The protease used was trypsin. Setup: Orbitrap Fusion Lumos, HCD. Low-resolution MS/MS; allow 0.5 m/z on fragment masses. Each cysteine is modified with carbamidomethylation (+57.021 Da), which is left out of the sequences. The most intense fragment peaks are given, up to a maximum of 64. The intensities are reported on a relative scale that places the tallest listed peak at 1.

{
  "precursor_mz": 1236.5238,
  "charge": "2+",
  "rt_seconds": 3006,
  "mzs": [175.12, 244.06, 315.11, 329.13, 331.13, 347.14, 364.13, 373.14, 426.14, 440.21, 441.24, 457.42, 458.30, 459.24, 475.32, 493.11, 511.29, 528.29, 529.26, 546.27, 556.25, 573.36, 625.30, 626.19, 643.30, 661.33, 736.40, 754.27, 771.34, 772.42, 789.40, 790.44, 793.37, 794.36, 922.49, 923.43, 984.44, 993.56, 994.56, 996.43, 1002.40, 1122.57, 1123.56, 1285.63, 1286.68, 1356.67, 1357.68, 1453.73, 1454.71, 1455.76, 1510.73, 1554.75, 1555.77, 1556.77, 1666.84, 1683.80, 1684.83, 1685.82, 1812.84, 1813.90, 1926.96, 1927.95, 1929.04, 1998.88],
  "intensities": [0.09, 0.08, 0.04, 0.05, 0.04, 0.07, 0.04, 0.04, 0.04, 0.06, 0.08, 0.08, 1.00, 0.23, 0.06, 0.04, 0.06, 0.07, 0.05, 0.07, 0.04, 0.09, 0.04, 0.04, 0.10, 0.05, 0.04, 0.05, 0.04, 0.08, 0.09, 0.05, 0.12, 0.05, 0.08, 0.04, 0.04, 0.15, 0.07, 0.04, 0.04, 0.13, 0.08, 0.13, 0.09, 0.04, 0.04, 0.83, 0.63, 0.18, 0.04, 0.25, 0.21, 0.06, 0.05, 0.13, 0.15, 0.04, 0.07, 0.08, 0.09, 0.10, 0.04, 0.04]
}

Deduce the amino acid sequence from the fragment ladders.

The precursor is at m/z 1236.5238, its charge is 2+, and its neutral mass is 2471.033 Da.

We read the y series from the C-terminus, starting from water plus a proton (19.018):
y1 175.12: +156.10 = R
y3 458.30: +283.18 = a gap that could be P + W
y4 573.36: +115.06 = D
y5 736.40: +163.04 = Y
y6 793.37: +56.97 = G
y7 922.49: +129.12 = E
y8 993.56: +71.07 = A
y9 1122.57: +129.01 = E
y10 1285.63: +163.06 = Y
y11 1356.67: +71.04 = A
y12 1453.73: +97.06 = P
y13 1554.75: +101.02 = T
y14 1683.80: +129.05 = E
y15 1812.84: +129.04 = E
y16 1926.96: +114.12 = N
Remainder from the last y ion to MH+: 545.08 = a gap (residues unknown)

b ladder from the N-terminus, baseline proton = 1.007:
b(n) 347.14: +346.13 = a gap that could be C(+57.02) + W
b(n) 475.32: +128.18 = K/Q
b(n) 546.27: +70.95 = A
b(n) 789.40: +243.13 = a gap that could be D + K/Q, or E + N, or G + W, or R + S

Together the steps give <346.13>(K/Q)ANEETPAYEAEGYD<283.18>R, with each open stretch written as its mass.

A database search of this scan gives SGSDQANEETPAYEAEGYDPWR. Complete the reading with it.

- SGSD: calculated 346.112, observed 346.13
- PW: calculated 283.132, observed 283.18
Total: 2471.015 Da calculated, 2471.033 Da from the precursor.

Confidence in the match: 99%
Peak labels: 175.12 [y_1+], 458.30 [y_3+], 573.36 [y_4+], 736.40 [y_5+], 793.37 [y_6+], 922.49 [y_7+], 993.56 [y_8+], 1122.57 [y_9+], 1285.63 [y_10+], 1356.67 [y_11+], 1453.73 [y_12+], 1554.75 [y_13+], 1683.80 [y_14+], 1812.84 [y_15+], 1926.96 [y_16+], 347.14 [b_4+], 475.32 [b_5+], 546.27 [b_6+], 789.40 [b_8+], 441.24 [y_3-NH3+], 556.25 [y_4-NH3+], 1666.84 [y_14-NH3+], 329.13 [b_4-H2O+], 528.29 [b_6-H2O+], 643.30 [b_7-NH3+], 771.34 [b_8-H2O+], 772.42 [b_8-NH3+], 1002.40 [b_10-NH3+], 459.24 [y_3+ isotope], 790.44 [b_8+ isotope], 794.36 [y_6+ isotope], 923.43 [y_7+ isotope], 994.56 [y_8+ isotope], 1123.56 [y_9+ isotope], 1286.68 [y_10+ isotope], 1357.68 [y_11+ isotope], 1454.71 [y_12+ isotope], 1555.77 [y_13+ isotope], 1684.83 [y_14+ isotope], 1813.90 [y_15+ isotope], 1927.95 [y_16+ isotope]